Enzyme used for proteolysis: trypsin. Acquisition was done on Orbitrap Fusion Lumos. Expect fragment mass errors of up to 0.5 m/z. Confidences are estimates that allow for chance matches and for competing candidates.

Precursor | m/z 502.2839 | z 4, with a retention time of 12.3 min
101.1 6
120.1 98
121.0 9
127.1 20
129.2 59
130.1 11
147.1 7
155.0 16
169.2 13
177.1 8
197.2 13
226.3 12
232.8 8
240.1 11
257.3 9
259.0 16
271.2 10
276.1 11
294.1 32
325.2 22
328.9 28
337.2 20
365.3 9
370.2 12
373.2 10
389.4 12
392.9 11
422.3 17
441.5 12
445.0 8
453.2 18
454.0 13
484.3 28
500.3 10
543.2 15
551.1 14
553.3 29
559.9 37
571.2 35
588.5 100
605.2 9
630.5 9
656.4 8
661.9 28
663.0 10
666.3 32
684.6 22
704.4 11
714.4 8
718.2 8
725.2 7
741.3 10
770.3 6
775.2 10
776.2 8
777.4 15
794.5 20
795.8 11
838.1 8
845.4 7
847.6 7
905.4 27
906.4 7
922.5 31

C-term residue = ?
K, lysine.

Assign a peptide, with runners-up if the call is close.
IAKEEIFGPVQQIMKFK
Match confidence: 0.99
Alternative assignments: none found

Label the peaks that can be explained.
147.1 y1, 294.1 y2, 422.3 y3, 553.3 y4, 666.3 y5, 794.5 y6, 922.5 y7, 559.9 y9++, 588.5 y10++, 392.9 y10+++, 847.6 y14++, 571.2 b5, 445.0 b8++, 276.1 y2-H2O, 777.4 y6-NH3, 905.4 y7-NH3, 484.3 b9-H2O++, 656.4 a6, 661.9 y11++ or b12-H2O++, 120.1 imm F, 906.4 y7-NH3 13C

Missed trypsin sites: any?
Yes: after K3 and K15 (2 in all).